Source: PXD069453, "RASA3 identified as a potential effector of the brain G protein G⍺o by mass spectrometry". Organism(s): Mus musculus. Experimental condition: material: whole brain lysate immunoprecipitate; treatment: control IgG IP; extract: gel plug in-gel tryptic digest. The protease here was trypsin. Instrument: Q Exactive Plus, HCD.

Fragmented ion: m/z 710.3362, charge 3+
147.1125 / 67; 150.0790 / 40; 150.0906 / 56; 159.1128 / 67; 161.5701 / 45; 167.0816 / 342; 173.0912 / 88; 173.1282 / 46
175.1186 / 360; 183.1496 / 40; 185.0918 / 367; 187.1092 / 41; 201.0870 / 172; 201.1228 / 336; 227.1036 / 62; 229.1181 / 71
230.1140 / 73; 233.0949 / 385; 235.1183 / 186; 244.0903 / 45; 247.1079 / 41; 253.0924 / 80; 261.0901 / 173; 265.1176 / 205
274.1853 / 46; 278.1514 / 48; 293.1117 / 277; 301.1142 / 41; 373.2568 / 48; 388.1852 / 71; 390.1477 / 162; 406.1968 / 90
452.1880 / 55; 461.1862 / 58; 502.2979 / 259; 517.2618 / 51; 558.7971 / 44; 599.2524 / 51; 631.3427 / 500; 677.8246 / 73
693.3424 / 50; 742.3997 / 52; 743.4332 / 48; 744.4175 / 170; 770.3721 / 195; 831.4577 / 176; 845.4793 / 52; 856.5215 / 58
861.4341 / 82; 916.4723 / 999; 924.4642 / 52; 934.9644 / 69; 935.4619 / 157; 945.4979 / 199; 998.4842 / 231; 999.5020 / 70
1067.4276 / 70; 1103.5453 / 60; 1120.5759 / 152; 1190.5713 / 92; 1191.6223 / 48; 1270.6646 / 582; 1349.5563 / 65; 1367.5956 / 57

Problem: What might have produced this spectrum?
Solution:
#1 EMFAQDHPEVNSLEEVVR: 99%

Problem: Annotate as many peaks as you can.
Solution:
175.12,y(1)
274.19,y(2)
373.26,y(3)
502.30,y(4)
631.34,y(5)
744.42,y(6)
831.46,y(7)
945.50,y(8)
1270.66,y(11)
861.43,y(15)^2+
934.96,y(16)^2+
261.09,b(2)
390.15,b(3)-18
461.19,b(4)-18
1067.43,b(9)-18
233.09,a(2)
452.19,int. AQDH

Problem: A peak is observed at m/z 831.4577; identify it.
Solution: What appears at m/z 831.4577 is y(7), namely the last 7 residues (SLEEVVR), charge 1+.

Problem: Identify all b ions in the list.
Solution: b2.